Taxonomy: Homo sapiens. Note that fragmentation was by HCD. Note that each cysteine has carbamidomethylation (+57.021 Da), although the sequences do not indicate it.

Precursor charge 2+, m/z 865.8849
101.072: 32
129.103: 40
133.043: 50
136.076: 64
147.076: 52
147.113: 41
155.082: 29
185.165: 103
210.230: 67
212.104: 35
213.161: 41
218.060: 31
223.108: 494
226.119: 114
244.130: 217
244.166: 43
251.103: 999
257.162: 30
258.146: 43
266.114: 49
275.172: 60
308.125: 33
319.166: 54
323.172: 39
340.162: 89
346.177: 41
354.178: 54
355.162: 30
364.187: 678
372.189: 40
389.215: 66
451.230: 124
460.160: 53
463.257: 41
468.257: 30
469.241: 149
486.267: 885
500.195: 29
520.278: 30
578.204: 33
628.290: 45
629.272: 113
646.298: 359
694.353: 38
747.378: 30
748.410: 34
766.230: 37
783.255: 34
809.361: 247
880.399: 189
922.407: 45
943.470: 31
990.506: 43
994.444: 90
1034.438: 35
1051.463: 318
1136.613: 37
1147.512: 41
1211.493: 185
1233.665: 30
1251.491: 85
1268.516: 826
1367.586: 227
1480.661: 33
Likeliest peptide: SYLVGCGNAYCPNQK, confident, 99%
Mods: only the fixed ones
Molecular formula: C73H111N21O24S2
From protein: Cysteine-rich secretory protein 3 (CRISP3, P54108)
Protein positions: 147-161
Organism: Homo sapiens
Observed mass: 1729.755 Da
Labelled peaks: 147.113 = y1; 275.172 = y2; 389.215 = y3; 486.267 = y4; 646.298 = y5; 809.361 = y6; 880.399 = y7; 994.444 = y8; 1051.463 = y9; 1211.493 = y10; 1268.516 = y11; 1367.586 = y12; 1480.661 = y13; 251.103 = b2; 364.187 = b3; 463.257 = b4; 520.278 = b5; 922.407 = b9; 129.103 = y1-H2O; 257.162 = y2-H2O; 258.146 = y2-NH3; 372.189 = y3-NH3; 468.257 = y4-H2O; 469.241 = y4-NH3; 629.272 = y5-NH3; 1034.438 = y9-NH3; 1251.491 = y11-NH3; 346.177 = b3-H2O; 223.108 = a2; 185.165 = LV-CO internal; 212.104 = PN internal; 213.161 = LV internal; 218.060 = GC internal; 340.162 = PNQ internal; 500.195 = CPNQ internal; 101.072 = imm. Q; 133.043 = imm. C(cam); 136.076 = imm. Y